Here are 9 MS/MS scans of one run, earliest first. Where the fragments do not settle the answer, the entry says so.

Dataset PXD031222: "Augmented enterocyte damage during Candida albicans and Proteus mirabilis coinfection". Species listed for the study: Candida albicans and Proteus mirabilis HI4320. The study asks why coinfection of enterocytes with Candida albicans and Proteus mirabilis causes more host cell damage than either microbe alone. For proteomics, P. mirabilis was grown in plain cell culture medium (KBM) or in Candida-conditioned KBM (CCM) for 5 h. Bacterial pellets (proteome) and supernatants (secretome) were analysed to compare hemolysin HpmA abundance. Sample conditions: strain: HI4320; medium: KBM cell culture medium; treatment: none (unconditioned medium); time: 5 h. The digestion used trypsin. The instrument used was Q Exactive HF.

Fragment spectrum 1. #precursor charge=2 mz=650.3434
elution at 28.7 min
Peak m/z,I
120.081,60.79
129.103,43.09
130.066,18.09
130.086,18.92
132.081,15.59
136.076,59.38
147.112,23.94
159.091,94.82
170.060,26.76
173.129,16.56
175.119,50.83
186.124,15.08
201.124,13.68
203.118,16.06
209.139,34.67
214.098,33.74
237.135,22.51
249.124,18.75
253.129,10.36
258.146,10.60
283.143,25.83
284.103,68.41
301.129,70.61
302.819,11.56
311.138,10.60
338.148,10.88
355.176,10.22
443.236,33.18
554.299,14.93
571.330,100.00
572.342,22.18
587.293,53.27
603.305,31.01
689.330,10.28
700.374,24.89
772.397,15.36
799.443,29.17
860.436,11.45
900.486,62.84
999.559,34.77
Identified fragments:
y1 +K: 147.112
y5: 571.330
y6 +E: 700.374
y7 +V: 799.443
y8 +T: 900.486
y9 +V: 999.559
b2 +WN: 301.129
y1-H2O: 129.103
y1-NH3: 130.086
y5-NH3: 554.299
b2-NH3: 284.103
internal-VT-CO: 173.129
internal-VT: 201.124
immonium W: 159.091
Rank 1: WNVTVEPGNRK
Estimated confidence: very high
Protein match: Flagellar hook-associated protein 1 (flgK, B4EYN0) | Organism: Proteus mirabilis | Order not fixed by the main ion series: W1-N2, P7-R10

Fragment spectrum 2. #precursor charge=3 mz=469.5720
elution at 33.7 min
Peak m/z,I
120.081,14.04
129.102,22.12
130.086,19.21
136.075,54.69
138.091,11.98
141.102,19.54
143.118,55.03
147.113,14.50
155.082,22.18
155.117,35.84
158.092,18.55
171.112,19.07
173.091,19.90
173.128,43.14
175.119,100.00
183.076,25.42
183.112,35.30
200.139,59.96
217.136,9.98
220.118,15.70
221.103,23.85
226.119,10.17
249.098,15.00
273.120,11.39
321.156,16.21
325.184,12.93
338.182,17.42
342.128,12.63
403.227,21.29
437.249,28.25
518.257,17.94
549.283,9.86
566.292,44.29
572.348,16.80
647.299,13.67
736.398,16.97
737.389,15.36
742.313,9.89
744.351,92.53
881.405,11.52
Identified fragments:
y1 +R: 175.119
y3 +ID: 403.227
y4 +D: 518.257
y5 +E: 647.299
y6 +P: 744.351
y7 +H: 881.405
y1-NH3: 158.092
y2-NH3: 273.120
a2: 200.139
internal-PED: 342.128
Rank 1: NLGIQHPEDIDR
Estimated confidence: very high
Protein match: UPF0325 protein PMI2289 (PMI2289, B4F2D7) | Organism: Proteus mirabilis | Order not fixed by the main ion series: N1-Q5, I10-D11

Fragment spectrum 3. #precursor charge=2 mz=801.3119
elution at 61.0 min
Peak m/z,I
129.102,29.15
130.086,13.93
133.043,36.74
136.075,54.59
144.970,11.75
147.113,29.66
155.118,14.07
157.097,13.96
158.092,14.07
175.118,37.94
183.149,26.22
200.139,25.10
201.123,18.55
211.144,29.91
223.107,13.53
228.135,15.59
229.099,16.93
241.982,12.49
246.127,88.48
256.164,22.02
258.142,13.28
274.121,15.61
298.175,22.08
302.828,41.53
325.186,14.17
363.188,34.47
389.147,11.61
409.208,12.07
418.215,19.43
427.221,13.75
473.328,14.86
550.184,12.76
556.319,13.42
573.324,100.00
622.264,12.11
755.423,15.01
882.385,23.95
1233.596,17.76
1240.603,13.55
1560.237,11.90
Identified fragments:
y1 +K: 147.113
y4 +C[Carbamidomethyl]EW: 622.264
y6 +PY: 882.385
b2 +C[Carbamidomethyl]L: 274.121
b3 +D: 389.147
y1-H2O: 129.102
y1-NH3: 130.086
a1: 133.043
a2: 246.127
immonium Y: 136.075
Rank 1: C[Carbamidomethyl]LDC[Carbamidomethyl]GNPYC[Carbamidomethyl]EWK
Estimated confidence: high
Protein match: Glutamate synthase [NADPH] small chain (gltD, B4EXM6) | Organism: Proteus mirabilis | Order not fixed by the main ion series: C1-L2, C4-N6, P7-Y8, C9-W11

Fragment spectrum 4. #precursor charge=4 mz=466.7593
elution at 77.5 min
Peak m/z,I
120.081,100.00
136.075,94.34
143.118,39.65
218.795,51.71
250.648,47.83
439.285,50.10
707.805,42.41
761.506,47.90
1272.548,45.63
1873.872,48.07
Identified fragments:
b6++: 250.648
Rank 1: GGVGKTTTAINMAVM[Oxidation]LKR
Estimated confidence: very low
Other candidates: GGVGKTTTAINM[Oxidation]AVMLKR, very low

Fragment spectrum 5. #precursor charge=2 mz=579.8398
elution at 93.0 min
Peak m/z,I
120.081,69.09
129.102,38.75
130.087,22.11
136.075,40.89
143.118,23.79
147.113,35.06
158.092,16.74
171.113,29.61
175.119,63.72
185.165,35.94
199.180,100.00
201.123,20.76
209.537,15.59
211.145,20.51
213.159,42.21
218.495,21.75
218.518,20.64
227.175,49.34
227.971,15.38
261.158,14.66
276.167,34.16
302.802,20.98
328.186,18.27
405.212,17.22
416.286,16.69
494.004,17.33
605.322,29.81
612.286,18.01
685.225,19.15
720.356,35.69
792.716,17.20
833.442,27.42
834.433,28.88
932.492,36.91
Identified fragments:
y1 +R: 175.119
y2 +T: 276.167
y3 +E: 405.212
y5 +IS: 605.322
y6 +D: 720.356
y7 +I: 833.442
y8 +V: 932.492
b2 +II: 227.175
y1-NH3: 158.092
a2: 199.180
internal-VID: 328.186
Rank 1: IIVIDISETR
Estimated confidence: very high
Protein match: Peptide deformylase (fms, B4F1L7) | Organism: Proteus mirabilis | Order not fixed by the main ion series: I6-S7

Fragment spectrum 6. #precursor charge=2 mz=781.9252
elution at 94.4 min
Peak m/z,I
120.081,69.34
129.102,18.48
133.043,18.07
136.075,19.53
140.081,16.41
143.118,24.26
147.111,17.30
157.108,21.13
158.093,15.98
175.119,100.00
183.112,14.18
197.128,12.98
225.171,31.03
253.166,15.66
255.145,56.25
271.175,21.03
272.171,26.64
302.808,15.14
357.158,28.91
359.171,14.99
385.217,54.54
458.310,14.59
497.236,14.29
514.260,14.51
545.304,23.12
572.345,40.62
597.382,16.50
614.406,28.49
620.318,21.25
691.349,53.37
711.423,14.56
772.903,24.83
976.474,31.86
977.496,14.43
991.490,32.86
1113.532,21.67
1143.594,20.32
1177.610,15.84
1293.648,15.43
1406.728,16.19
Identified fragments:
y1 +R: 175.119
y4 +GLL: 458.310
y5 +N: 572.345
y11: 1293.648
y12 +L: 1406.728
b8: 991.490
y1-H2O: 157.108
y1-NH3: 158.093
y2-NH3: 271.175
b2-NH3: 253.166
precursor-H2O++: 772.903
immonium F: 120.081
immonium C(cam): 133.043
Rank 1: RLTC[Carbamidomethyl]VFVDNGLLR
Estimated confidence: high
Protein match: GMP synthase [glutamine-hydrolyzing] (guaA, B4EY59) | Organism: Proteus mirabilis | Order not fixed by the main ion series: T3-D8, G10-L12

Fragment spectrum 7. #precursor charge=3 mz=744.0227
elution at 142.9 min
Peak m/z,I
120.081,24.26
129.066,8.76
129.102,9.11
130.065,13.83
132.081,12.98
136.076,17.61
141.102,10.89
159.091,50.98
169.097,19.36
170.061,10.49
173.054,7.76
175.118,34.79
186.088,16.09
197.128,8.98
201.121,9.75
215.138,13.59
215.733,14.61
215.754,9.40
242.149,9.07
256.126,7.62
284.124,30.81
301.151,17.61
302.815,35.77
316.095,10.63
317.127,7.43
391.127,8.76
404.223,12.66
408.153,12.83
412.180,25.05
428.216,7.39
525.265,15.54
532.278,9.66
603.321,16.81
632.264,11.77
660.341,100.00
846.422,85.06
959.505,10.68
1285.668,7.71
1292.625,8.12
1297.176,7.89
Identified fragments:
y1 +R: 175.118
y3 +TQ: 404.223
y4 +Q: 532.278
y5 +A: 603.321
y6 +G: 660.341
y7 +W: 846.422
y8 +L: 959.505
b4: 391.127
b6 +QI: 632.264
b3-H2O: 316.095
internal-GA: 129.066
internal-PA-CO: 141.102
internal-PA: 169.097
internal-GQ: 186.088
internal-VP: 197.128
internal-QI: 242.149
internal-PAD: 284.124
internal-AQT: 301.151
internal-MGQ: 317.127
internal-PADQ: 412.180
internal-GQIE: 428.216
internal-PADQL: 525.265
immonium W: 159.091
Rank 1: DSMGQIEVPADQLWGAQTQR
Estimated confidence: high
Protein match: Fumarate hydratase class II (fumC, B4EVY7) | Organism: Proteus mirabilis | Order not fixed by the main ion series: D1-G4, Q5-I6, E7-Q12, T18-Q19

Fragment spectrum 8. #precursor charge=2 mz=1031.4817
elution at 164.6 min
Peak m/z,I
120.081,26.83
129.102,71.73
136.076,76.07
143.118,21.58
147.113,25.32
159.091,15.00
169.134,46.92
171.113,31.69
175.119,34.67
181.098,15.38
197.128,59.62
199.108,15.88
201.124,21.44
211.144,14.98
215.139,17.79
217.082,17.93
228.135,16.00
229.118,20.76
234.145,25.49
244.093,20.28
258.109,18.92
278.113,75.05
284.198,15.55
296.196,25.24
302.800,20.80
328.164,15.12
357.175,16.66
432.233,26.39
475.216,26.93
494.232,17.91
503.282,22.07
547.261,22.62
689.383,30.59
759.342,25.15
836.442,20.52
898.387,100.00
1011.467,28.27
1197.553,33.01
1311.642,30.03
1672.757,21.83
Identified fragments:
y1 +R: 175.119
y7: 898.387
y8 +L: 1011.467
y9 +W: 1197.553
b2 +YN: 278.113
internal-PTFE: 475.216
immonium F: 120.081
immonium Y: 136.076
immonium W: 159.091
Rank 1: YNLPTFEWLPMTC[Carbamidomethyl]AYR
Estimated confidence: high
Protein match: UPF0260 protein PMI1174 (PMI1174, B4EVW1) | Organism: Proteus mirabilis | Order not fixed by the main ion series: Y1-N2, L3-E7, P10-Y15

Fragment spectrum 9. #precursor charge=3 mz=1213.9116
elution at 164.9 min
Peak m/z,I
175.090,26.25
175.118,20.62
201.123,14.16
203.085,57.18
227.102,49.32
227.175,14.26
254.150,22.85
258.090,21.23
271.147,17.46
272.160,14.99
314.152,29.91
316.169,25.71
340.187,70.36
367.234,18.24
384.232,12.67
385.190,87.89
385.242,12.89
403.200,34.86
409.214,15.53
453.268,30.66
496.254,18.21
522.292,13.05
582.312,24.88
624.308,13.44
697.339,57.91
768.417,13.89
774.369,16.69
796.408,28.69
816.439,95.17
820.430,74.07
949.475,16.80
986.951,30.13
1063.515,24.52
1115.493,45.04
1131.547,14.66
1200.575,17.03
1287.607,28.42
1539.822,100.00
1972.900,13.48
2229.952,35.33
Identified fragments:
y1 +R: 175.118
y4 +SSF: 496.254
y5 +Q: 624.308
y7 +PV: 820.430
y8 +E: 949.475
y9 +N: 1063.515
y10 +H: 1200.575
y11 +S: 1287.607
y17: 1972.900
y17++: 986.951
y19 +PC[Carbamidomethyl]: 2229.952
y19++: 1115.493
b2 +MA: 203.085
b3 +L: 316.169
b4 +S: 403.200
b4-H2O: 385.190
a2: 175.090
internal-LS: 201.123
internal-PE: 227.102
internal-ALS-H2O: 254.150
internal-PC[Carbamidomethyl]: 258.090
internal-ALS: 272.160
internal-LPE: 340.187
internal-ALSL: 385.242
internal-LPEL: 453.268
internal-PELLE: 582.312
internal-PELLED: 697.339
Rank 1: MALSLPELLEDVVPC[Carbamidomethyl]PNSNC[Carbamidomethyl]ISHNEPVQSSFR
Estimated confidence: high
Protein match: Aspartate carbamoyltransferase regulatory chain (pyrI, B4F2M1) | Organism: Proteus mirabilis | Order not fixed by the main ion series: M1-A2, L5-V13, P14-C15, P16-I21, P26-V27, S29-F31
Probably co-isolated: LLMEETGIPVIVAEDPLTC[Carbamidomethyl]VAR/2 at m/z 1213.64, with b2 227.175, b7 774.369, y7 816.439, y10 1131.547, y14 1539.822